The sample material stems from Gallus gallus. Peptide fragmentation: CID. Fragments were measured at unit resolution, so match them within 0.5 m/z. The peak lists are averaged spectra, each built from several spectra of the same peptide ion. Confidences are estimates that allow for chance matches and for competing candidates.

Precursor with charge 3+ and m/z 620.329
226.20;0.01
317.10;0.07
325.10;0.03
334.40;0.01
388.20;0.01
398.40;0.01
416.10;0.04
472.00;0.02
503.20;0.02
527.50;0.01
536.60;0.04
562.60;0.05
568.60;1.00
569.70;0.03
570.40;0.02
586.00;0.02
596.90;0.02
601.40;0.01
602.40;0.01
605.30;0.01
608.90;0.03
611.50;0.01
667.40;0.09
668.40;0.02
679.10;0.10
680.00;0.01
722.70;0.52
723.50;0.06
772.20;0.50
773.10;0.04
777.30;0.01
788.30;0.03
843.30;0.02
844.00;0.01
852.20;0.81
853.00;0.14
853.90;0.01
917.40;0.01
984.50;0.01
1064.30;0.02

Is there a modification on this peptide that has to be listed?
Yes, it has carbamidomethylation on C3.

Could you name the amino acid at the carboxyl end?
K, lysine.

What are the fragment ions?
667.40 = y7 | 472.00 = y9 2+ | 536.60 = y10 2+ | 586.00 = y11 2+ | 679.10 = y13 2+ | 722.70 = y14 2+ | 772.20 = y15 2+ | 852.20 = y16 2+ | 568.60 = y16 3+ | 317.10 = b3 | 416.10 = b4 | 503.20 = b5 | 788.30 = b8 | 917.40 = b9 | 596.90 = b11 2+ | 668.40 = y7 isotope

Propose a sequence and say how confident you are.
1) GVC[+57.0215]VSEGVEFKPGAVVPK 99%

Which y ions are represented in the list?
y7, y9, y10, y11, y13, y14, y15 and y16.

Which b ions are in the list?
b3, b4, b5, b8, b9 and b11.

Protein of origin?
Mucin-5B (MUC5B, Q98UI9), residues 1870 to 1887.